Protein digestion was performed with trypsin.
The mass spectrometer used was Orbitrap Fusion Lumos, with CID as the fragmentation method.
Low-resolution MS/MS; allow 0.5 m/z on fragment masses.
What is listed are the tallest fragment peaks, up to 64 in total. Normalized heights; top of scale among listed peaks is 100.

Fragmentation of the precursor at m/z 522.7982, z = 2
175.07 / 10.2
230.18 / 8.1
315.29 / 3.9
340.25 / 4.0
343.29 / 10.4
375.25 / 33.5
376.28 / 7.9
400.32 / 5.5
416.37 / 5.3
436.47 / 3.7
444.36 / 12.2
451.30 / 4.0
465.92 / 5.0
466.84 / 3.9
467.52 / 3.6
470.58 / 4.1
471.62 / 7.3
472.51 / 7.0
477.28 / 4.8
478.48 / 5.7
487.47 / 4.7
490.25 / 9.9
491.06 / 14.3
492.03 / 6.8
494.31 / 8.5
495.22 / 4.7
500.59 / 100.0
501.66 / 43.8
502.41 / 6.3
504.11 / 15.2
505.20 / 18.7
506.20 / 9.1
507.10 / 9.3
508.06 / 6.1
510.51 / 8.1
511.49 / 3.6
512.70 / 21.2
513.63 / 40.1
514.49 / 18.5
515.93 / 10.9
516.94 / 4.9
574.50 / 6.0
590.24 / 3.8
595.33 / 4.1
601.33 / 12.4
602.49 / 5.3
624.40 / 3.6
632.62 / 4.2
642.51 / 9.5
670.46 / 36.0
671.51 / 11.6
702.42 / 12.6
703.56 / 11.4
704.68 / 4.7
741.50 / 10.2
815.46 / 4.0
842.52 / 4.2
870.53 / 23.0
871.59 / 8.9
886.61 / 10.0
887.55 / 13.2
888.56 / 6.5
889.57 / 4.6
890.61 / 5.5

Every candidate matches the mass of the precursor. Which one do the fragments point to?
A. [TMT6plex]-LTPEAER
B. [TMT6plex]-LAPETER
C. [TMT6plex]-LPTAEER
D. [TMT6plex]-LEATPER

Chosen: A ([TMT6plex]-LTPEAER). Ion types: b and y; matched: 10 for A, 6 for B, 6 for C and 7 for D.

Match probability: 0.99
Fragment annotation: y1 at 175.07; a1 at 315.29; b1 at 343.29; y3 at 375.25; y3 isotope at 376.28; a2 at 416.37; b2 at 444.36; prec-H2O(2+) at 513.63; y5 at 601.33; y5 isotope at 602.49; b4 at 670.46; b4 isotope at 671.51; y6 at 702.42; b5 at 741.50; a6 at 842.52; b6 at 870.53; b6 isotope at 871.59